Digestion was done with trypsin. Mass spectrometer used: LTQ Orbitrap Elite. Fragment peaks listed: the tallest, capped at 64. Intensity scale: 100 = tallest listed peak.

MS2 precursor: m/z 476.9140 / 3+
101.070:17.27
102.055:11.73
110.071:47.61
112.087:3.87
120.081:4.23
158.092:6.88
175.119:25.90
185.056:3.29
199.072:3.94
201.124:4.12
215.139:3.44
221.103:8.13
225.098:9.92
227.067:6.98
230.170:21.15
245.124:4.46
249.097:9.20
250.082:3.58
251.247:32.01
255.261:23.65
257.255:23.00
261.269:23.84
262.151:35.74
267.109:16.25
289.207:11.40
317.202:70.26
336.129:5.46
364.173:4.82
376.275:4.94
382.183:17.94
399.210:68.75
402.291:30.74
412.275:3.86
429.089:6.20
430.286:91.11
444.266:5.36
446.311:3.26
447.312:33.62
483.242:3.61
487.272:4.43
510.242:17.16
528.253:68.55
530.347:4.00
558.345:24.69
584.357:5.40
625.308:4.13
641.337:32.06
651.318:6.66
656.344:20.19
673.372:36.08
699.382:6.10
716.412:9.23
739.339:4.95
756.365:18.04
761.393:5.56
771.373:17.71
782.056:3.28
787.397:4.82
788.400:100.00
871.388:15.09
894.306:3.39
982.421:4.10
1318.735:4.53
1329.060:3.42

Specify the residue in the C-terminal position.
That is arginine (R).

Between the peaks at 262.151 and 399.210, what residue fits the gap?
For a gap of 137.059, the match is histidine (H), with residue mass 137.059.

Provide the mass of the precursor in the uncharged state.
With 1.00728 as the proton mass, (m/z − 1.00728) × 3 = 1427.720 Da.

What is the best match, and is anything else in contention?
(tmt)-SLQDDLEHSR
Probability correct: 0.99

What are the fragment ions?
- 788.400: b5
- 430.286: b2
- 317.202: b1
- 399.210: y3
- 528.253: y4
- 110.071: immonium H
- 673.372: b4
- 262.151: y2
- 641.337: y5
- 402.291: a2
- 175.119: y1
- 558.345: b3
- 230.170: tag ion
- 656.344: b4-NH3
- 756.365: y6
- 382.183: y3-NH3
- 771.373: b5-NH3
- 101.070: immonium Q
- 510.242: y4-H2O
- 267.109: int. EH
- 871.388: y7
- 102.055: immonium E
- 289.207: a1
- 225.098: int. HS
- 249.097: int. EH-H2O
- 158.092: y1-NH3
- 739.339: y6-NH3
- 245.124: y2-NH3
- 982.421: y8-NH3
- 530.347: a3
- 112.087: immonium R-NH3
- 412.275: b2-H2O

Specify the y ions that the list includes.
y1, y2, y3, y4, y5, y6 and y7.

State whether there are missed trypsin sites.
No missed cleavages.

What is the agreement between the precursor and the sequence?
The calculated value is m/z 476.9142, and the resulting error is -0.4 ppm.

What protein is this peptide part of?
CAP-Gly domain-containing protein (MGAL_10B088758, A0A8B6E8G8), residues 849 to 858.